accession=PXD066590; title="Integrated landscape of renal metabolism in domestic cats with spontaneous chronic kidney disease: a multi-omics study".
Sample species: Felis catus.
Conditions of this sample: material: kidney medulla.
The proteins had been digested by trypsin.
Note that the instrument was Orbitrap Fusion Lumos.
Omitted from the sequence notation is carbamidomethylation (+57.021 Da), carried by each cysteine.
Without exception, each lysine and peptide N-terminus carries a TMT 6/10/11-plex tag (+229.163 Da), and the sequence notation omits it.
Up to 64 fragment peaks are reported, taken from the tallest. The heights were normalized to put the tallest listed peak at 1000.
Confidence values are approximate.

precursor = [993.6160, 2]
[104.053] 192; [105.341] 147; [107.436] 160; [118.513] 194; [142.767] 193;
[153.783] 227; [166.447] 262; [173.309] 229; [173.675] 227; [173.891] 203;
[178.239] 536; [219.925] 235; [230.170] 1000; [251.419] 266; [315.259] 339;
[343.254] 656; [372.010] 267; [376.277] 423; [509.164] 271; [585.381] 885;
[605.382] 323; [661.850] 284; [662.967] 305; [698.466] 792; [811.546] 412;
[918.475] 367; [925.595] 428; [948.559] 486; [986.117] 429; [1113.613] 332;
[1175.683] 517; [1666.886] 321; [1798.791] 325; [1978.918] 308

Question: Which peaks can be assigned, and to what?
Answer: 230.17 = intact tag, 315.26 = a1, 343.25 = b1, 376.28 = y1, 585.38 = b3, 605.38 = y3, 698.47 = b4, 811.55 = b5, 925.60 = b6, 948.56 = y6, 1175.68 = y8

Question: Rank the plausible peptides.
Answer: IIELLNITELTQK
Match confidence: almost certain

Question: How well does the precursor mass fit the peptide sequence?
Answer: Error in ppm: -0.2 (calculated m/z 993.6162).

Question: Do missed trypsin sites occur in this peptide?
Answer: It has none.

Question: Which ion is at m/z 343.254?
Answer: The signal at m/z 343.254 corresponds to b1, namely the first residue (I), charge 1+.

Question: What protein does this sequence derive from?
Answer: Signal transducer and activator of transcription (STAT1, A0ABI7ZKF4), residues 352 to 364.